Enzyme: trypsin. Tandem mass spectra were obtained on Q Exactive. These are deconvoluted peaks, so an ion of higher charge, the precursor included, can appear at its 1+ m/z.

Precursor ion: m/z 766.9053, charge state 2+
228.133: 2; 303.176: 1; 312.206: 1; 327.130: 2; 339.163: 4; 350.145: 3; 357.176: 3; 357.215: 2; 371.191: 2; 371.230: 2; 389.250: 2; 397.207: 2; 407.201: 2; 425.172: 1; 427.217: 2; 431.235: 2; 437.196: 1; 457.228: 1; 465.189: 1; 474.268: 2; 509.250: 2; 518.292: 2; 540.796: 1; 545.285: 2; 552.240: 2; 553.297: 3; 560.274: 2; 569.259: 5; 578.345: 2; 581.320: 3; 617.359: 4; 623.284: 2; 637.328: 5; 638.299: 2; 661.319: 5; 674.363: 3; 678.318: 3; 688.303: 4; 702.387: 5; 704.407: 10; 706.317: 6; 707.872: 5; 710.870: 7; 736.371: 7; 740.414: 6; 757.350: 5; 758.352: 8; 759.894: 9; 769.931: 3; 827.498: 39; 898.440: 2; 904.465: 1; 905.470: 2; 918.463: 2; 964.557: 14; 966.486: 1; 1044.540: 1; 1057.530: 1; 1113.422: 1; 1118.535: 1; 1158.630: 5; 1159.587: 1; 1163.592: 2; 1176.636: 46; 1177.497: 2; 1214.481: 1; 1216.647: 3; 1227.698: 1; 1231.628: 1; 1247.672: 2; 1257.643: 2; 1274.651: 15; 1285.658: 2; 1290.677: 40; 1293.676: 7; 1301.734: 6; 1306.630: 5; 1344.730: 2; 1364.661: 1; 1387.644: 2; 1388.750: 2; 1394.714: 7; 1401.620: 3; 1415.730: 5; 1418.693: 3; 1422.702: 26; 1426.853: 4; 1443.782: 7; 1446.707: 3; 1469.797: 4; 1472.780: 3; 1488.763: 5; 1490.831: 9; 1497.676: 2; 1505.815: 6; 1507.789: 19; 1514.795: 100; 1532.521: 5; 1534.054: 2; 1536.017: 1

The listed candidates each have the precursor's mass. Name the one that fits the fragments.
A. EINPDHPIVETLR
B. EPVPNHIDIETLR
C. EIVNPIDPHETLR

EINPDHPIVETLR, candidate A.

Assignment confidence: almost certain
Ion assignments: y3 (389.250), y4 (518.292), y5 (617.359), y7 (827.498), y8 (964.557), y10 (1176.636), y11 (1290.677), y12(2+) (702.387), b3 (357.176), b5 (569.259), b6 (706.317), y6-NH3(2+) (357.215), y8-NH3(2+) (474.268), y10-H2O (1158.630), y11-NH3(2+) (637.328), b3-H2O (339.163), b6-H2O (688.303), b8-H2O (898.440), a6 (678.318), int. NPD (327.130), int. PDH (350.145)